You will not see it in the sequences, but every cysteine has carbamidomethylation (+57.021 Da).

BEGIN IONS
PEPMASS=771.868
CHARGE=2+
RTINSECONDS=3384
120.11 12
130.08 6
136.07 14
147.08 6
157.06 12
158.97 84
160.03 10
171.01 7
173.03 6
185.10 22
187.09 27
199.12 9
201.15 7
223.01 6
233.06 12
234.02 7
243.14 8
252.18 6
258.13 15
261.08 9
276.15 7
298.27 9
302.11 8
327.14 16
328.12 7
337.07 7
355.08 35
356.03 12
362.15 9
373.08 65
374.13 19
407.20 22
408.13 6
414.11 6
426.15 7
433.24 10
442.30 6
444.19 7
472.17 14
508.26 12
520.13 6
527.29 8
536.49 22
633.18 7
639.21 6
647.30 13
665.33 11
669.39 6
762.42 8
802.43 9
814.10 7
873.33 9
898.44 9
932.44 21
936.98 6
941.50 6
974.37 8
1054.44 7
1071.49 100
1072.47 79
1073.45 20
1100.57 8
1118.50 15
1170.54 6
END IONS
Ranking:
1) EGWVPTAYMTPYK | firm, 99%
Modified residues: none
Elemental formula: C73H103N15O20S
Backbone bonds with an ion: 10 of 12
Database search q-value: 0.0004
Measured neutral mass: 1541.721 Da
Order not shown by the fragments: E1-G2, P11-Y12
Interpreted peaks: 147.08: y1; 407.20: y3; 508.26: y4; 639.21: y5; 802.43: y6; 873.33: y7; 974.37: y8; 1071.49: y9; 536.49: y9 2+; 1170.54: y10; 187.09: b2; 373.08: b3; 472.17: b4; 130.08: y1-NH3; 1054.44: y9-NH3; 527.29: y9-H2O 2+; 355.08: b3-H2O; 1118.50: b10-H2O; 444.19: a4; 136.07: imm Y; 374.13: b3 isotope; 408.13: y3 isotope; 1072.47: y9 isotope

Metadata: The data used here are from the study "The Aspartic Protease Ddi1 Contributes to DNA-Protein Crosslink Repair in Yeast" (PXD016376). Sample source (organism): Saccharomyces cerevisiae. Experimental condition: material: chromatin fraction. The proteins were cleaved with trypsin. Acquired on Orbitrap Fusion with HCD. Fragment m/z values are accurate only to about 0.5.